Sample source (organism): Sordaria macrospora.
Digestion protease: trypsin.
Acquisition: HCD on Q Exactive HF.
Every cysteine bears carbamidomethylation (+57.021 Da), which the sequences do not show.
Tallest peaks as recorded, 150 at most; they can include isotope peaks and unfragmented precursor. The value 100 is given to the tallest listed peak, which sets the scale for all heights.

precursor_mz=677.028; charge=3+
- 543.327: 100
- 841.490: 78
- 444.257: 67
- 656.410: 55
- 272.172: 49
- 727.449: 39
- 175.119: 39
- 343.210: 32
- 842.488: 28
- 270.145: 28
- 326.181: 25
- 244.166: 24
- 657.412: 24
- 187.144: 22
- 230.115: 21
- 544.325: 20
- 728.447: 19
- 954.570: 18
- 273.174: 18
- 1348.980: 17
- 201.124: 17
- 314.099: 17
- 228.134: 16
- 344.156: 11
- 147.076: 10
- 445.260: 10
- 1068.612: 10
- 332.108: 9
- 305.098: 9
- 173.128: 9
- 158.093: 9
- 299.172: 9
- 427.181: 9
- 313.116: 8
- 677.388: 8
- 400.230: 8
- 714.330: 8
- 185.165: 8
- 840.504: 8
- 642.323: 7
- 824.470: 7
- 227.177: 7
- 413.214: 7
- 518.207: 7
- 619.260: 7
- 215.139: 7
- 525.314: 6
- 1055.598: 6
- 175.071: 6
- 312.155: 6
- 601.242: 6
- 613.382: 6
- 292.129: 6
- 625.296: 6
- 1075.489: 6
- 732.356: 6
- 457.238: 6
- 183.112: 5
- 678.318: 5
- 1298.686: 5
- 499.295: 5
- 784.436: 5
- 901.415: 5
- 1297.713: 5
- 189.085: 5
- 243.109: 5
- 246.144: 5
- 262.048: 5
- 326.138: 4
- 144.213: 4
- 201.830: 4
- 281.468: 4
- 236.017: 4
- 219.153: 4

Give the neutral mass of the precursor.
Subtract 1.00728 from the m/z and multiply the result by 3: 2028.062 Da.

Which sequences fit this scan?
SSIDDTITQNLNALVTPAR
Reliability: very high, 99%
Next best: none

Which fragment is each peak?
y1 (175.119), y3 (343.210), y4 (444.257), y5 (543.327), y6 (656.410), y7 (727.449), y8 (841.490), y9 (954.570), y10 (1068.612), y12 (1297.713), b2 (175.071), b5 (518.207), b6 (619.260), b10 (1075.489), y1-NH3 (158.093), y3-NH3 (326.181), y5-H2O (525.314), y8-NH3 (824.470), b3-H2O (270.145), b6-H2O (601.242), b7-H2O (714.330), a2 (147.076), internal-SI-CO (173.128), internal-SI-H2O (183.112), internal-TI-CO (187.144), internal-SI (201.124), internal-TI (215.139), internal-NL (228.134), internal-TQ (230.115), internal-QN (243.109), internal-LNA (299.172), internal-DDT-H2O (314.099), internal-DDT (332.108), internal-TQN (344.156), internal-NLNA (413.214), internal-ITQN (457.238), y4 13C (445.260), y5 13C (544.325), y6 13C (657.412), y7 13C (728.447), y8 13C (842.488)

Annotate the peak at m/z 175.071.
m/z 175.071 corresponds to b2, i.e. the first 2 residues (SS), charge 1+.

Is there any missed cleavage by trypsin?
The peptide contains none.

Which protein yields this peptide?
Caffeine-induced death protein Cid2 (SMACR_03027, A0A8S8ZV24), residues 33 to 51.